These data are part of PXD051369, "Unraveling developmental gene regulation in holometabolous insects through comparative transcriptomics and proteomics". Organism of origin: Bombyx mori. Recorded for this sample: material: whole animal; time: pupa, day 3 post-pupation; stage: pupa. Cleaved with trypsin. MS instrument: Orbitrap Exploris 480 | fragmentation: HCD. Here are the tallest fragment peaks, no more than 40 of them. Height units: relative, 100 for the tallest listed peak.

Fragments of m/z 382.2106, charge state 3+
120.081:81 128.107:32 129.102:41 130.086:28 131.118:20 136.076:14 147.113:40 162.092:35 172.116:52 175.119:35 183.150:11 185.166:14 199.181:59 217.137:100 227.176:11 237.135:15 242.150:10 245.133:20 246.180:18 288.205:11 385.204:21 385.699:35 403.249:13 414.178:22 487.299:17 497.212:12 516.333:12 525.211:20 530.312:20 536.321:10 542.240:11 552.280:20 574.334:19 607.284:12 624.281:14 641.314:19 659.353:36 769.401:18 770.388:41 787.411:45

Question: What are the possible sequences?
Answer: MLIQEFHVK
Chance of being right: 99%

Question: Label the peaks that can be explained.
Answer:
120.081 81 imm(F)
128.107 32 none
129.102 41 y(1)-H2O
130.086 28 y(1)-NH3
131.118 20 none
136.076 14 none
147.113 40 y(1)
162.092 35 none
172.116 52 none
175.119 35 none
183.150 11 none
185.166 14 none
199.181 59 internal-LI-CO
217.137 100 a(2)
227.176 11 internal-LI
237.135 15 internal-HV
242.150 10 internal-IQ
245.133 20 b(2)
246.180 18 y(2)
288.205 11 none
385.204 21 y(6)-H2O++
385.699 35 y(6)-NH3++
403.249 13 none
414.178 22 internal-EFH
487.299 17 none
497.212 12 none
516.333 12 none
525.211 20 none
530.312 20 y(4)
536.321 10 none
542.240 11 internal-QEFH
552.280 20 none
574.334 19 none
607.284 12 none
624.281 14 none
641.314 19 none
659.353 36 y(5)
769.401 18 y(6)-H2O
770.388 41 y(6)-NH3
787.411 45 y(6)